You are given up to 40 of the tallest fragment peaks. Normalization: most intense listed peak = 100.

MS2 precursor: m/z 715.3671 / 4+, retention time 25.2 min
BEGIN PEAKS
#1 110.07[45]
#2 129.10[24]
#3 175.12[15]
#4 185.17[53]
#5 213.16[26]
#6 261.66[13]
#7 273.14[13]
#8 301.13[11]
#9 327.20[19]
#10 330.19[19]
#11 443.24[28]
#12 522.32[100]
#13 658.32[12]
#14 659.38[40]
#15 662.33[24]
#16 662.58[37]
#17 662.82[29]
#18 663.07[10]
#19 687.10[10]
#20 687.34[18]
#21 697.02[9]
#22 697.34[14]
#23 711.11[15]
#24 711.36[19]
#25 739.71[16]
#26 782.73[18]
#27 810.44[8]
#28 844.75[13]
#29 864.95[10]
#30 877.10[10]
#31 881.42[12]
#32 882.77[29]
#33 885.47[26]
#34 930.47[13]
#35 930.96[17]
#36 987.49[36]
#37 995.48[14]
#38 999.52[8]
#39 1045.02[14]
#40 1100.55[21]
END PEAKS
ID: LVNWEKVENFRQNAMNPEHPHIR
Certainty: 0.99
Modified residues: none
Matched intensity: 89%
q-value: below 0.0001
Protein: Pyruvate:ferredoxin oxidoreductase (poR, Q726T1)
Protein's organism: Nitratidesulfovibrio vulgaris
Measured neutral mass: 2857.439 Da
Identified fragments: y1 (175.12); y4 (522.32); y4++ (261.66); y5 (659.38); y5++ (330.19); y7 (885.47); y7++ (443.24); y8 (999.52); y11++ (658.32); y15++ (930.96); y16++ (995.48); y17++ (1045.02); y17+++ (697.02); y18+++ (739.71); y19+++ (782.73); y20+++ (844.75); y21+++ (882.77); y21++++ (662.33); b2 (213.16); b3 (327.20); b14++ (864.95); b15++ (930.47); b16++ (987.49); b18++ (1100.55); a2 (185.17); precursor-NH3++++ (711.11); int NW-CO (273.14); int NW (301.13); int PEHPHI (711.36); imm H (110.07); y21++++ 13C (662.58); y21++++ 13C2 (662.82); y21++++ 13C3 (663.07)

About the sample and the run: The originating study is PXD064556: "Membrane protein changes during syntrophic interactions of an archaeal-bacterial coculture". Organisms in this study: Nitratidesulfovibrio vulgaris str. Hildenborough and Methanococcus maripaludis S2. The sample: material: whole cells; medium: CCMA medium, anaerobic, 37 °C; time: stationary phase. Digest: trypsin. Note that the data were acquired on Orbitrap Exploris 480 with HCD fragmentation.